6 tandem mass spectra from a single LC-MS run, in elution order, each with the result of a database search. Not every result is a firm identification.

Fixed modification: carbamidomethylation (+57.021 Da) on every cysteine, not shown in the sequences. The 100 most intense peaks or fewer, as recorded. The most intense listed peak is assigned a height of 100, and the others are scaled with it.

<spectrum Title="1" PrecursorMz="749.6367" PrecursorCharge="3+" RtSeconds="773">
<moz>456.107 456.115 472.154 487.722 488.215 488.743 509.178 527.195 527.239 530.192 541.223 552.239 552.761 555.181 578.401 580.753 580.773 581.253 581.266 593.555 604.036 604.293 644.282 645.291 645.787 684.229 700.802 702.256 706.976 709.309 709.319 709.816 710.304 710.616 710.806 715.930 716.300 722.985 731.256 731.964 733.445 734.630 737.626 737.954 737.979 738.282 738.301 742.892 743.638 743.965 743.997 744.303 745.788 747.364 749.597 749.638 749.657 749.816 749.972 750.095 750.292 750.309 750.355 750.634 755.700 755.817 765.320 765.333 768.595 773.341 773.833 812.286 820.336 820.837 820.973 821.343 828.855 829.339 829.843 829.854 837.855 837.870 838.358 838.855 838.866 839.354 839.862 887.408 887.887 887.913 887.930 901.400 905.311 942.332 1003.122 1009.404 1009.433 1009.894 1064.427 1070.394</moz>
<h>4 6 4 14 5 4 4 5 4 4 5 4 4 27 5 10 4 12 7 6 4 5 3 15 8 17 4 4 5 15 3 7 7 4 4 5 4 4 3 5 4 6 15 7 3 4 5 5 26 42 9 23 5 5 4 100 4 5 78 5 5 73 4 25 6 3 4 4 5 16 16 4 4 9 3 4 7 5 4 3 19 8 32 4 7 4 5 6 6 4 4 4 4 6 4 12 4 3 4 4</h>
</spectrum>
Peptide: ETY[Phospho]VEQEQGENANDRNDR
How sure: 0.85
Theoretical neutral mass: 2245.8873 Da | Source protein: Exosome complex exonuclease RRP44 (DIS3, Q9Y2L1) | Protein's organism: Homo sapiens
Annotation:
b3-H2O 456.12
y8 2+ 487.72
y9 2+ 552.24
b4-H2O 555.18
y10 2+ 580.75
y10 2+ iso1 581.25
b5-H2O 684.23
y12-NH3 2+ 700.80
y12 2+ 709.31
y12 2+ iso1 709.82
precursor-H2O 3+ 743.64
precursor-NH3 3+ 743.97
precursor-NH3 3+ iso1 744.30
precursor 3+ 749.64
precursor 3+ iso1 749.97
precursor 3+ iso2 750.31
y13 2+ 773.34
b6-H2O 812.29
y14-H2O 2+ 828.86
y14-NH3 2+ 829.34
y14-NH3 2+ iso1 829.84
y14 2+ 837.86
y14 2+ iso1 838.36
y14 2+ iso2 838.86
y14 2+ iso2 838.87
y14 2+ iso3 839.35
y15 2+ 887.41
y15 2+ iso1 887.91

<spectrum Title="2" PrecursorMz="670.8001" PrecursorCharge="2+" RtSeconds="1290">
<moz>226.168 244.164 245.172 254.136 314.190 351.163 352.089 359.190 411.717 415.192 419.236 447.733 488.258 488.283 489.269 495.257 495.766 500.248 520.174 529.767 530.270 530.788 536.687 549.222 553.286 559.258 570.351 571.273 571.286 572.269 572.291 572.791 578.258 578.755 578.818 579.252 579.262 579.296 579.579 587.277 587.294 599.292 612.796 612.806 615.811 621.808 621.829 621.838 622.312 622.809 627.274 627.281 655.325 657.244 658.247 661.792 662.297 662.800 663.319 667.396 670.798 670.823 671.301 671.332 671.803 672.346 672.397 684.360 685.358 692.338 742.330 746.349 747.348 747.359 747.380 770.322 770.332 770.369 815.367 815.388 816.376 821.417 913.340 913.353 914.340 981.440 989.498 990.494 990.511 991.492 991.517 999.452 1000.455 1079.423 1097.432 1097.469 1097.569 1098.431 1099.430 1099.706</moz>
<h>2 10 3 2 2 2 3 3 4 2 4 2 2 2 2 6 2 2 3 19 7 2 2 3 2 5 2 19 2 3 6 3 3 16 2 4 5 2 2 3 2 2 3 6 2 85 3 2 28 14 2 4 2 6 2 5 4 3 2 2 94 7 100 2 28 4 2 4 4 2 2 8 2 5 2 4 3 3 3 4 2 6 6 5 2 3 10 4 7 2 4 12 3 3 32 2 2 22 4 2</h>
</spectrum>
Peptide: SPS[Phospho]PAHLPDDPK
How sure: 0.99
Theoretical neutral mass: 1339.5809 Da | Source protein: La-related protein 4B (LARP4B, Q92615) | Protein's organism: Homo sapiens
Annotation:
y2 244.16
b4-H3PO4 351.16
b3 352.09
y3 359.19
int PAHL 419.24
y9 2+ 495.26
b5 520.17
y10-H3PO4 2+ 529.77
y10-H3PO4 2+ iso1 530.27
b10 2+ 549.22
b6-H3PO4 559.26
y5 571.27
y10 2+ 578.76
y10 2+ iso1 579.25
y10 2+ iso1 579.26
precursor-H3PO4 2+ 621.81
precursor-H3PO4 2+ iso1 622.31
precursor-H3PO4 2+ iso2 622.81
y11 2+ 627.28
b6 657.24
b6 iso1 658.25
precursor-H2O 2+ 661.79
precursor-H2O 2+ iso1 662.30
precursor-H2O 2+ iso2 662.80
precursor 2+ 670.80
precursor 2+ iso1 671.30
precursor 2+ iso2 671.80
y6 684.36
a7 742.33
b7 770.32
y7 821.42
y9 989.50
y9 iso1 990.49
y9 iso2 991.49
b10-H3PO4 999.45
b10-H3PO4 iso1 1000.46
b10-H2O 1079.42
b10 1097.43
b10 iso1 1098.43
b10 iso2 1099.43

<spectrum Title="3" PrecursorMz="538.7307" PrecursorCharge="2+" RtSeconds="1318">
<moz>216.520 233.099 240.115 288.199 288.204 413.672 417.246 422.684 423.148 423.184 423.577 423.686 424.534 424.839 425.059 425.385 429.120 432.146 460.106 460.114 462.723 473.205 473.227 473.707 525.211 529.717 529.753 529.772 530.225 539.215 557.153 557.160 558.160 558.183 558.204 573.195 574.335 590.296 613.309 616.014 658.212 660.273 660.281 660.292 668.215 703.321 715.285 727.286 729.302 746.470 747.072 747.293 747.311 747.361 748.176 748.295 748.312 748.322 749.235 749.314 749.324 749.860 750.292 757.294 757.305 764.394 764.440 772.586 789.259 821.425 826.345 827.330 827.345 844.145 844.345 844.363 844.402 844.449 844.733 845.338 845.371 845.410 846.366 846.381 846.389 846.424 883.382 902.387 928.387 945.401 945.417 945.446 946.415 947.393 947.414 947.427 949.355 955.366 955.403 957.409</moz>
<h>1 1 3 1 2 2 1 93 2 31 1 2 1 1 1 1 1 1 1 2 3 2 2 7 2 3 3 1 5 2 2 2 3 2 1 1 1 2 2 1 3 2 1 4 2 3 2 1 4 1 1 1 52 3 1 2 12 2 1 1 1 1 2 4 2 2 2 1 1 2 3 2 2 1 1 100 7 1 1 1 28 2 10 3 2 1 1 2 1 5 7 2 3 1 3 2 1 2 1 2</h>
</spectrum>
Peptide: MTPSY[Phospho]EIR
How sure: 0.95
Theoretical neutral mass: 1075.4409 Da | Source protein: ATP-dependent RNA helicase A (DHX9, Q08211) | Protein's organism: Homo sapiens
Annotation:
b2 233.10
y2 288.20
y6-H2O 2+ 413.67
y3 417.25
y6 2+ 422.68
y6 2+ iso1 423.18
y6 2+ iso2 423.69
int SY[Phospho]E 460.11
y7 2+ 473.21
precursor-H2O 2+ 529.72
precursor-NH3 2+ 530.23
int SY[Phospho]EI 573.20
y4 660.27
y5-H2O 729.30
y5 747.31
b6 789.26
y6-H2O 826.35
y6-NH3 827.33
y6-H2O iso1 827.35
y6 844.36
y7-NH3 928.39
y7 945.40

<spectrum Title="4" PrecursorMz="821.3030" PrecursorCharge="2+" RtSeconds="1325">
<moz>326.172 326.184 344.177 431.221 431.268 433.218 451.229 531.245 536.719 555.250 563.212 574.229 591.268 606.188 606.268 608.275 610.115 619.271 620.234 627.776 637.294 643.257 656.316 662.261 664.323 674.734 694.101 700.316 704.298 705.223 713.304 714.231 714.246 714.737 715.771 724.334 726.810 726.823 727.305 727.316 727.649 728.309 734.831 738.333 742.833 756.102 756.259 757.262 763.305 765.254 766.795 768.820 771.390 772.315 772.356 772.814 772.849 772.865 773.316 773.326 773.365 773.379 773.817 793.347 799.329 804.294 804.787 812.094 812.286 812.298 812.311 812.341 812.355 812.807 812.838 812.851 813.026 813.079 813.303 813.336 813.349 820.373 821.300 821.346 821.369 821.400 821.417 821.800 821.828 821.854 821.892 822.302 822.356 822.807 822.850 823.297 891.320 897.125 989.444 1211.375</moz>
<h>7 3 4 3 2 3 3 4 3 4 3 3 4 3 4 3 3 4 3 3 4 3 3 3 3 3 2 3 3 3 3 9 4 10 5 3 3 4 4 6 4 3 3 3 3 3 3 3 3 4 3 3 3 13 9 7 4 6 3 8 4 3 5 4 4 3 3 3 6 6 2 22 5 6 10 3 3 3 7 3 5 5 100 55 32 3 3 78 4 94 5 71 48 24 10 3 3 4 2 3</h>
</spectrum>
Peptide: LTESCCS[Phospho]SDAFER
How sure: 0.65
Alternative assignments: LTESCCSS[Phospho]DAFER - 0.35
Positional isomers that this scan does not fully resolve.
Source protein: TATA element modulatory factor (TMF1, P82094) | Protein's organism: Homo sapiens
Annotation, assuming the first:
b3-H2O 326.17
b3 344.18
b4 431.22
y3-H2O 433.22
y3 451.23
y9 2+ 606.19
y5-H2O 619.27
y5 637.29
y11-H2O 2+ 705.22
y11 2+ 714.23
y11 2+ iso1 714.74
y12-H3PO4 2+ 715.77
y6 724.33
y12-NH3 2+ 756.26
precursor-H3PO4 2+ 772.32
precursor-H3PO4 2+ iso1 772.81
precursor-H3PO4 2+ iso2 773.32
y7-H3PO4 793.35
precursor-H2O 2+ 812.30
precursor 2+ 821.30
y7 891.32
y9 1211.38

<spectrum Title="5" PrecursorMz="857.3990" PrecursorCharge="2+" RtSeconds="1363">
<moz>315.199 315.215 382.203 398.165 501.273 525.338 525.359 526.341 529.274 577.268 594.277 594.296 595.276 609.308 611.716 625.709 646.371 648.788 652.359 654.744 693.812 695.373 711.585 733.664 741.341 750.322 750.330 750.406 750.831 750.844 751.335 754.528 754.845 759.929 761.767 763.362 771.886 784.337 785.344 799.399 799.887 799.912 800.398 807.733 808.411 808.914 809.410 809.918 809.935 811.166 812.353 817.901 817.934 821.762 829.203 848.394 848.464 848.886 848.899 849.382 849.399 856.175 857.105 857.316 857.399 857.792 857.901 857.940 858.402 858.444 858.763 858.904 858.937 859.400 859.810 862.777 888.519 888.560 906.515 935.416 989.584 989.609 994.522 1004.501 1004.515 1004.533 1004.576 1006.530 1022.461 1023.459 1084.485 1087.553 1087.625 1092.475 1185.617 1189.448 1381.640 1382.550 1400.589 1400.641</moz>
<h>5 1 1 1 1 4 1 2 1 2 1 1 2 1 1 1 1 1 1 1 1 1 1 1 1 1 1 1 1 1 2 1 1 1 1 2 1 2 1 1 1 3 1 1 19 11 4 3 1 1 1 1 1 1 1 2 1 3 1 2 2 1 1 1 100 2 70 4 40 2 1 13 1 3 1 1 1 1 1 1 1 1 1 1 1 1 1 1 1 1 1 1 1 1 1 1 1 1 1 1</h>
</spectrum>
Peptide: TLNAET[Phospho]PKSS[Phospho]PLPAK
How sure: 0.80
Alternative assignments: T[Phospho]LNAETPKSS[Phospho]PLPAK - 0.10; TLNAET[Phospho]PKS[Phospho]SPLPAK - 0.05
Positional isomers that this scan does not fully resolve.
Source protein: 7SK snRNA methylphosphate capping enzyme (MEPCE, Q7L2J0) | Protein's organism: Homo sapiens
Annotation, assuming the first:
y3 315.20
b4-H2O 382.20
y5 525.34
y5 iso1 526.34
y11-H2O 2+ 648.79
y13 2+ 750.33
y13 2+ iso1 750.83
b14 2+ 784.34
precursor-H3PO4 2+ 808.41
precursor-H3PO4 2+ iso1 808.91
precursor-H3PO4 2+ iso2 809.41
precursor-H3PO4 2+ iso3 809.92
precursor-H2O 2+ 848.39
precursor-NH3 2+ 848.89
precursor-H2O 2+ iso1 848.90
precursor-NH3 2+ iso1 849.38
precursor 2+ 857.40
precursor 2+ iso1 857.90
precursor 2+ iso2 858.40
precursor 2+ iso3 858.90
b8 935.42
y9 1004.52
b9 1022.46
y10-H3PO4 1087.55
b10 1189.45
b12-NH3 1382.55

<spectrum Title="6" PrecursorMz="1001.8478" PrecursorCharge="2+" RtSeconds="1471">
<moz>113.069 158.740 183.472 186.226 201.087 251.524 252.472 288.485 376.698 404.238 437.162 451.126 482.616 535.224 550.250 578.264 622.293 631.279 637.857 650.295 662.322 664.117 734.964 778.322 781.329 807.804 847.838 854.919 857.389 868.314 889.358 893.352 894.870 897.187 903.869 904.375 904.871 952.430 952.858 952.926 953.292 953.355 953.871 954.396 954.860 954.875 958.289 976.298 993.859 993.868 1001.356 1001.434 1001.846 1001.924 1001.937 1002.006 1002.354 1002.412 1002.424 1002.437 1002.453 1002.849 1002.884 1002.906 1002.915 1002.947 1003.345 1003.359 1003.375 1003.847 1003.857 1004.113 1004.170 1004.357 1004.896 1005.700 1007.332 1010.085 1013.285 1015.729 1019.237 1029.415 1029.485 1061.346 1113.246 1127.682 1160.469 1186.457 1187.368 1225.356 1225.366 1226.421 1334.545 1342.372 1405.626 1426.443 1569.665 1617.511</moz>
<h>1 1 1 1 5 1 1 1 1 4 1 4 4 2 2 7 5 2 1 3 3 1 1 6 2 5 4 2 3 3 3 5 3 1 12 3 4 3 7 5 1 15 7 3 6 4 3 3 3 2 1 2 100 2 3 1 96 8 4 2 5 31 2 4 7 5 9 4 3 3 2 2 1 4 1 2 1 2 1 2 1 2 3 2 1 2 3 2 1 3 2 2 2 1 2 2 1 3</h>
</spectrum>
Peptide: IGDEYAEDS[Phospho]S[Phospho]DEEDIR
How sure: 0.90
Theoretical neutral mass: 2001.6766 Da | Source protein: Ribosome biogenesis protein BOP1 (BOP1, Q14137) | Protein's organism: Homo sapiens
Annotation:
b6-H2O 631.28
b7 778.32
b8 893.35
precursor-H3PO4 2+ 952.86
precursor-H3PO4 2+ iso1 953.36
precursor 2+ 1001.85
y9 1225.37
b11 1342.37
b14-H3PO4 1617.51

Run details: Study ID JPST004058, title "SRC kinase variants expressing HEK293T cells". The biological material was derived from Homo sapiens. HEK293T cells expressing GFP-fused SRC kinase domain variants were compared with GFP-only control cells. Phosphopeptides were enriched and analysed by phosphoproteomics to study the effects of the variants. Experimental condition: strain: HEK293T; material: cell lysate; extract: TiO2 phosphopeptide enrichment. Digestion enzyme: trypsin.